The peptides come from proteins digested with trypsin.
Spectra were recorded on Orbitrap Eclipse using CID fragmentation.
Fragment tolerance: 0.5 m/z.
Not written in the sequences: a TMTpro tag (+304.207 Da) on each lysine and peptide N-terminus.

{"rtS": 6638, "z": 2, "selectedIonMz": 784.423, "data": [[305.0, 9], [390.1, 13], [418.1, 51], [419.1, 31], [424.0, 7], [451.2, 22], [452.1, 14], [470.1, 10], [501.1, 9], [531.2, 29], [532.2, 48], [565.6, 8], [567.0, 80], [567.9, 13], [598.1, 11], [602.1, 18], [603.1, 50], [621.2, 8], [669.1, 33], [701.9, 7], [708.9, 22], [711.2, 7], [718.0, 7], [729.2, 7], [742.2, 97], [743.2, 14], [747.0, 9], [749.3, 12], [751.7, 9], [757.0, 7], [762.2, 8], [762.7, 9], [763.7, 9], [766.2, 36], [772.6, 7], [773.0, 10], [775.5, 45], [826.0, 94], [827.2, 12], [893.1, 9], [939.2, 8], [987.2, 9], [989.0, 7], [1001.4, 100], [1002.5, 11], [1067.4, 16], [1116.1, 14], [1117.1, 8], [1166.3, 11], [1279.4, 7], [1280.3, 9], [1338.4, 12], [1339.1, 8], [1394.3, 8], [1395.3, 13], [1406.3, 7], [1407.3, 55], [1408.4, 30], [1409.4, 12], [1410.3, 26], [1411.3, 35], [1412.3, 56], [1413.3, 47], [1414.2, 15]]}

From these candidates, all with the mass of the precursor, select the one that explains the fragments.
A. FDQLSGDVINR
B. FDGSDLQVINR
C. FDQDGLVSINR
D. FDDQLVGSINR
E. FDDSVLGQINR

B, FDGSDLQVINR. b and y ions matched in the spectrum: 8 for A, 12 for B, 8 for C, 7 for D and 7 for E.

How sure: 99%
Peak labels: 501.1 -> y4, 742.2 -> y6 +LQ, 1001.4 -> y9 +GSD, 567.0 -> b2 +FD, 711.2 -> b4 +GS, 826.0 -> b5 +D, 939.2 -> b6 +L, 1067.4 -> b7 +Q, 1166.3 -> b8 +V, 1279.4 -> b9 +I, 424.0 -> a1, 775.5 -> precursor-H2O(2+), 567.9 -> b2 M+1, 743.2 -> y6 M+1, 1002.5 -> y9 M+1